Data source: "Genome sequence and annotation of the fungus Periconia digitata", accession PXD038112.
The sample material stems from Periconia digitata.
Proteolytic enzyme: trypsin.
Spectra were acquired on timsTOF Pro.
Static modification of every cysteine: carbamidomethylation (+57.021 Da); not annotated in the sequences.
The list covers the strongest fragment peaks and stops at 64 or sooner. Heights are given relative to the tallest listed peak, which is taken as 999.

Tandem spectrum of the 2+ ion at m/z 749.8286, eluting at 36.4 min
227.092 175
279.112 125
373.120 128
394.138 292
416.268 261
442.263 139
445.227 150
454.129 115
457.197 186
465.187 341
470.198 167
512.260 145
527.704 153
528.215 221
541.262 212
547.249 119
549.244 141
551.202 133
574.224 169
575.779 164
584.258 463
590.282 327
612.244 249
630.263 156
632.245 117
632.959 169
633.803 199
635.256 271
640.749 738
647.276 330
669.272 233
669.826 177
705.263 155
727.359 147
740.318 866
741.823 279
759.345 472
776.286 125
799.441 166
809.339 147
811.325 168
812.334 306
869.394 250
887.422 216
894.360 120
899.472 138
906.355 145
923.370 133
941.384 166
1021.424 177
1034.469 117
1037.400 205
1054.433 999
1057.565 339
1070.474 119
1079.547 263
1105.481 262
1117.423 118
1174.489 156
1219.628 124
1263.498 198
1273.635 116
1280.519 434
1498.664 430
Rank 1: MFDAFQAENPELS (99%)
Mods: none; Molecular formula: C66H95N15O23S; Theoretical neutral mass: 1497.6446 Da; Precursor mass error: -1.3 ppm; Share of listed intensity explained: 36%; Cleavages seen: 8 of 12; Source protein: NAD(P)-binding protein (PDIGIT_LOCUS2719, A0A9W4XR56); Measured neutral mass: 1497.643 Da
Fragment ions:
  279.112 b2
  394.138 b3
  445.227 y4
  465.187 b4
  541.262 y5-18
  612.244 b5
  740.318 b6
  759.345 y7
  811.325 b7
  869.394 y8-18
  887.422 y8
  923.370 b8-17
  1034.469 y9
  1037.400 b9-17
  1054.433 b9
  1263.498 b11-17
  1280.519 b11